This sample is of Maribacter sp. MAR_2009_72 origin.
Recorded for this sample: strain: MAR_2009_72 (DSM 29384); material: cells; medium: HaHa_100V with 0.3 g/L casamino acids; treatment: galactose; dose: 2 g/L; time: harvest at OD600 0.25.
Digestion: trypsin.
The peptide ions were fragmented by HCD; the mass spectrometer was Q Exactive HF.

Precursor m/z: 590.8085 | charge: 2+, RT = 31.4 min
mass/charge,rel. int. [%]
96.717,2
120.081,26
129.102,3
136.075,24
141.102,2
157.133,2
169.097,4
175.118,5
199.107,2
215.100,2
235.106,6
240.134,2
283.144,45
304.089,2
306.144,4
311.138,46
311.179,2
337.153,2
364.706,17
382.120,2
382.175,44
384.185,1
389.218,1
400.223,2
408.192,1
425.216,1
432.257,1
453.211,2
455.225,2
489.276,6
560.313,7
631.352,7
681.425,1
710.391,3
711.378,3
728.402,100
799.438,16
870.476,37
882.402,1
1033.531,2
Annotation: 728.402 (y8); 311.138 (b2); 283.144 (a2); 382.175 (b3); 870.476 (y10); 120.081 (Imm-F); 136.075 (Imm-Y); 364.706 (y8²⁺); 799.438 (y9); 631.352 (y7); 560.313 (y6); 489.276 (y5); 235.106 (internal YA); 175.118 (y1); 169.097 (internal AP); 306.144 (internal YAA); 710.391 (y8-H2O); 711.378 (y8-NH3); 453.211 (b4); 1033.531 (y11); 141.102 (internal AP-CO); 240.134 (internal AAP); 400.223 (y9²⁺); 455.225 (internal PAAGSA); 425.216 (a4); 432.257 (y4); 384.185 (internal PAAGS)
Suggested sequence: FYAAPAAGSAVR
Match probability: 99%
Formula: C54H81N15O15
Monoisotopic mass: 1179.6037 Da
Matched intensity: 95%
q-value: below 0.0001
Observed mass: 1179.602 Da
Order not fixed by the main ion series: S9-V11